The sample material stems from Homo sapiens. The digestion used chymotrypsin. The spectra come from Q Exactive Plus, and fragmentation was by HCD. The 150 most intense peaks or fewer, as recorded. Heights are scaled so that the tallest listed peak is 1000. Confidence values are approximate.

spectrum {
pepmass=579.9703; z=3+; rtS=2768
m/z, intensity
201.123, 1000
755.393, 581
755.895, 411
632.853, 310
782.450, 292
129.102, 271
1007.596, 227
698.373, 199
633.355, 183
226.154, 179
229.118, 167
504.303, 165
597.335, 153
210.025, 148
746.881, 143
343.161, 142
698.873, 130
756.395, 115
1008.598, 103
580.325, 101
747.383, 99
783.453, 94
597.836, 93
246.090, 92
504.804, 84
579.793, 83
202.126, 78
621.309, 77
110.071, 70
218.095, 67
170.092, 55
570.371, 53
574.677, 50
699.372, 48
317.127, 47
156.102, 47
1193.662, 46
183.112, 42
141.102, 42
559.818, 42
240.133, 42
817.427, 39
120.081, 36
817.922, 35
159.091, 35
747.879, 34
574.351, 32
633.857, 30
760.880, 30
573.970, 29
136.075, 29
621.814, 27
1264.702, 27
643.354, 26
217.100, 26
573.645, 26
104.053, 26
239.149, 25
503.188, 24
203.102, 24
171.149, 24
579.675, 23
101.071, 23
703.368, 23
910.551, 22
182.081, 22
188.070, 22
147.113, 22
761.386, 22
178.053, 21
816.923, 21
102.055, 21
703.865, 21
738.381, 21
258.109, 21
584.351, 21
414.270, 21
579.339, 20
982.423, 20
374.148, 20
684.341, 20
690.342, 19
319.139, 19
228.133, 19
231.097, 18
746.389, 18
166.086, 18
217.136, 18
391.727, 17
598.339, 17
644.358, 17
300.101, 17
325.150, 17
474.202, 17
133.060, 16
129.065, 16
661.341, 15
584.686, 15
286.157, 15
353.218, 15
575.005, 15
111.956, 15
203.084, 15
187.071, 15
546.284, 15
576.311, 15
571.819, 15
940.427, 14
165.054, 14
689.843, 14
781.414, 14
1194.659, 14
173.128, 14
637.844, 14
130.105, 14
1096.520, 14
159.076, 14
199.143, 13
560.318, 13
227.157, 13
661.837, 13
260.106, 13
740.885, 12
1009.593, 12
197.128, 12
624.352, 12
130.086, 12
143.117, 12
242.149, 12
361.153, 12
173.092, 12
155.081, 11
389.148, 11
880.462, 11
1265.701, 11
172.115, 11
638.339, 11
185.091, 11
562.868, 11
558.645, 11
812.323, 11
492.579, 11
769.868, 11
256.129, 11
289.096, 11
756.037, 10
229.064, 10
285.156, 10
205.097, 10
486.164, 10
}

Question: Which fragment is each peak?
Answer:
ion	m/z
int AG-CO	101.071
imm(E)	102.055
imm(M)	104.053
int AG	129.065
int GE-CO	159.076
int GE	187.071
a2	201.123
a2 13C	202.126
int MA	203.084
int NM-CO	218.095
int PK	226.154
int PK 13C	227.157
int IN	228.133
b2	229.118
int NM	246.090
int AGE	258.109
int MAG	260.106
int NMA	317.127
b3-H2O	325.150
b3	343.161
int NMAG	374.148
int MAGE	389.148
y7++	391.727
y4	414.270
b4	474.202
y9++	504.303
y9++ 13C	504.804
y10-H2O++	559.818
y10-H2O++ 13C	560.318
y5	570.371
parent-H2O+++	573.970
y11++	597.335
y11++ 13C	597.836
y11++ 13C2	598.339
y12++	632.853
y12++ 13C	633.355
y12++ 13C2	633.857
y13++	698.373
y13++ 13C	698.873
y13++ 13C2	699.372
y14-H2O++	746.389
y14-NH3++	746.881
y14-NH3++ 13C	747.383
y14-NH3++ 13C2	747.879
y14++	755.393
y14++ 13C	755.895
y14++ 13C2	756.395
y7	782.450
y7 13C	783.453
y8	910.551
y9	1007.596
y9 13C	1008.598
y9 13C2	1009.593
y11	1193.662
y11 13C	1194.659
y12	1264.702
y12 13C	1265.701

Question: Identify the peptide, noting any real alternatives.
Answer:
- DINMAGEPKPDRPKGL - almost certain, 99%

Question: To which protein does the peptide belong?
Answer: RNA-binding protein Raly (RALY, Q9UKM9), residues 86 to 101.

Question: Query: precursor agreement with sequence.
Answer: Error in ppm: +0.6 (calculated m/z 579.9699).